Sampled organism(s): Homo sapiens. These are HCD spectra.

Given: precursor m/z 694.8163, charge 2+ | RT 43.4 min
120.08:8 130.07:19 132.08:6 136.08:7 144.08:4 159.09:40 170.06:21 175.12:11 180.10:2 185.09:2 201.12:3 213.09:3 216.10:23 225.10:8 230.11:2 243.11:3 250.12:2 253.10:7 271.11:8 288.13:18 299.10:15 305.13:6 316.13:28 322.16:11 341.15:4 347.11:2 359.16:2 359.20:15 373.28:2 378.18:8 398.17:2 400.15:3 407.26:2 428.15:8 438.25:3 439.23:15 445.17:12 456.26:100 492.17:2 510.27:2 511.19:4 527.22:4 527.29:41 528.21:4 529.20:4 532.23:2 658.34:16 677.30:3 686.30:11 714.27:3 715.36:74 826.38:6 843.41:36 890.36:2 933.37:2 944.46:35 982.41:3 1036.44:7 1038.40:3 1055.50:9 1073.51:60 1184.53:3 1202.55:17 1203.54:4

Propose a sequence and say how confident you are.
WEETQGMAPPSR
Estimated confidence: 99%
Lower-ranked matches: none found

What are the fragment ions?
159.09 -> Imm-W; 175.12 -> y_1; 185.09 -> int PS; 230.11 -> int TQ; 288.13 -> a_2; 316.13 -> b_2; 359.20 -> y_3; 438.25 -> y_4-H2O; 439.23 -> y_4-NH3; 445.17 -> b_3; 456.26 -> y_4; 510.27 -> y_5-NH3; 527.29 -> y_5; 528.21 -> b_4-H2O; 658.34 -> y_6; 686.30 -> precursor-NH3 2+; 714.27 -> b_6-NH3; 715.36 -> y_7; 826.38 -> y_8-NH3; 843.41 -> y_8; 933.37 -> b_8; 944.46 -> y_9; 1055.50 -> y_10-H2O; 1073.51 -> y_10; 1184.53 -> y_11-H2O; 1202.55 -> y_11

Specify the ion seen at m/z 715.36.
The peak at m/z 715.36 belongs to y_7, i.e. the last 7 residues (GMAPPSR), charge 1+.